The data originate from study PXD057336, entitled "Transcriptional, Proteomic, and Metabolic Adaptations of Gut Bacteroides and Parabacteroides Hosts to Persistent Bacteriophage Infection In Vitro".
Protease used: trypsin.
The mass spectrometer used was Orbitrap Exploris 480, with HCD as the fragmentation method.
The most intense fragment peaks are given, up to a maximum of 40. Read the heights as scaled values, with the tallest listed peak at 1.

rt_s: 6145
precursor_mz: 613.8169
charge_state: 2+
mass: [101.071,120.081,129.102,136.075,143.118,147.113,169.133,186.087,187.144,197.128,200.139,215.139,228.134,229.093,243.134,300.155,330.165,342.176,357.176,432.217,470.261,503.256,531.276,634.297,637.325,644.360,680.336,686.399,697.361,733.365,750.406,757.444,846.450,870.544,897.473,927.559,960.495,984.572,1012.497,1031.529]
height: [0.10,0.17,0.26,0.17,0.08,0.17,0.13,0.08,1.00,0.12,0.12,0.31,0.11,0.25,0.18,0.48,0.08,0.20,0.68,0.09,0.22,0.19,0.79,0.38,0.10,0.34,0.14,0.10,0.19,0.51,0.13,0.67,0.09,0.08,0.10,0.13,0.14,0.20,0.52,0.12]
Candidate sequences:
1. TIDFIEDFVK [95%]
Chemical formula: C58H87N11O18 | Matched intensity: 30% | Backbone bonds with an ion: 5 of 9 | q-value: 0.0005 | Precursor neutral mass: 1225.619 Da
Fragment ions: imm F (120.081); y1-H2O (129.102); y1 (147.113); a2 (187.144); b2-H2O (197.128); b2 (215.139); b3 (330.165); y5 (637.325); y6 (750.406); y7 (897.473); y8 (1012.497)
Likely interfering peptide: NNLLGNALANIVMANGNK (3+, m/z 614.33): b2 (229.093); b3 (342.176); y4 (432.217); y5 (503.256); y6 (634.297); b7 (697.361); y7 (733.365); y8 (846.450); y9 (960.495); y10 (1031.529)